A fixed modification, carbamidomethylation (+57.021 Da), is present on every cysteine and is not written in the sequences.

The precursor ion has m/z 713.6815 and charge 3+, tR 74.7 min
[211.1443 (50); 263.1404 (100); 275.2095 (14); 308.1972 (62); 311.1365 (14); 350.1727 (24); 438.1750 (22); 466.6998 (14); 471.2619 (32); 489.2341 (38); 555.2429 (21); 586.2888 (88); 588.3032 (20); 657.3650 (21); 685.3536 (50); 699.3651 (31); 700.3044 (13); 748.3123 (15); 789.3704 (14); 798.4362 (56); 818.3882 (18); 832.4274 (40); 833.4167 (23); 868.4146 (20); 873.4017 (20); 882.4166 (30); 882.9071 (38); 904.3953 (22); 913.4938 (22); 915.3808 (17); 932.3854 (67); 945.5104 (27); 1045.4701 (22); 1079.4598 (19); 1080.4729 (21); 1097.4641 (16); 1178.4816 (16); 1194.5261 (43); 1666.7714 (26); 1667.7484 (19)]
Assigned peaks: 263.1404 is y2, 700.3044 is y6, 1097.4641 is y9, 1194.5261 is y10, 211.1443 is b2, 308.1972 is b3, 699.3651 is b6, 798.4362 is b7, 945.5104 is b8, 1079.4598 is y9-H2O, 471.2619 is int. PPIY, 489.2341 is int. PIYD, 586.2888 is int. PPIYD, 588.3032 is int. PIYDV, 685.3536 is int. PPIYDV
Rank 1: IPPIYDVFPSYFHNGEIM - 90%
PTMs: none
Precursor mass error: +2.0 ppm
Explained intensity: 53%
Species: Galleria mellonella
Stretches of unproven order: I1-P2, I4-D6, S10-F12, H13-E16, I17-M18

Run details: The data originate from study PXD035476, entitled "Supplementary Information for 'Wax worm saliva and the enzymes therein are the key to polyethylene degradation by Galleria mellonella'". Source organism: Galleria mellonella. Experimental condition: material: saliva; time: larva; medium: beeswax. Proteins were subjected to digestion with trypsin. Instrument = Q Exactive HF.